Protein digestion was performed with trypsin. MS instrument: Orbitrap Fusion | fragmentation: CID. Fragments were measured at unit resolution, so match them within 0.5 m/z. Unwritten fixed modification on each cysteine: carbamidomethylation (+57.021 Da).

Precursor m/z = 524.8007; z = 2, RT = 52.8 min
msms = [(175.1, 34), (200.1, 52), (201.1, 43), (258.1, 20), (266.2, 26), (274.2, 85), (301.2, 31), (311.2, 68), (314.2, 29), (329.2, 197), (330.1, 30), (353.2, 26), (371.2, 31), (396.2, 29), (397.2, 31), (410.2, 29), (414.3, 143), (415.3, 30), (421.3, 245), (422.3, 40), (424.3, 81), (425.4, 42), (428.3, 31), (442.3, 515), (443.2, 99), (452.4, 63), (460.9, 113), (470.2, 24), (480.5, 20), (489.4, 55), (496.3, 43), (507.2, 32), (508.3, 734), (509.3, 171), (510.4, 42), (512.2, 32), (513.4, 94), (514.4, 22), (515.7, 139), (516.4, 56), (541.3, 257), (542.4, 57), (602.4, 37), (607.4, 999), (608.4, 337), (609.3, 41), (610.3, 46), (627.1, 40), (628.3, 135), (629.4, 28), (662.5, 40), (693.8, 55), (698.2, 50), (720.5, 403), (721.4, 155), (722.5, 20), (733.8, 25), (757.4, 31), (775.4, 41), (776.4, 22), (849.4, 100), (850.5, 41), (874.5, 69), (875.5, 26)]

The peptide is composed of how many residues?
Its length is 10 residues.

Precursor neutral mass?
Taking the proton mass 1.00728 off the m/z and then multiplying by 2 gives 1047.587 Da.

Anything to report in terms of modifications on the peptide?
No, none to report.

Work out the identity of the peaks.
175.1: y1
274.2: y2
421.3: y3
508.3: y4
607.4: y5
720.5: y6
849.4: y7
460.9: y8++
200.1: b3
329.2: b4
442.3: b5
541.3: b6
628.3: b7
775.4: b8
874.5: b9
311.2: b4-H2O
424.3: b5-H2O
610.3: b7-H2O
757.4: b8-H2O
301.2: a4
414.3: a5
515.7: parent-H2O++
422.3: y3 iso1
443.2: b5 iso1
509.3: y4 iso1
542.4: b6 iso1
608.4: y5 iso1
629.4: b7 iso1
721.4: y6 iso1
776.4: b8 iso1
850.5: y7 iso1
875.5: b9 iso1

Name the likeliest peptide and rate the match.
AGAEIVSFVR
Confidence: high

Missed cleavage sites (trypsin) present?
No, none.

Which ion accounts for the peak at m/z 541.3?
m/z: 541.3 | Ion: b6 | Description: the first 6 residues (AGAEIV), charge 1+

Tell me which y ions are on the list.
y1, y2, y3, y4, y5, y6, y7 and y8.

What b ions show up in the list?
b3, b4, b5, b6, b7, b8 and b9.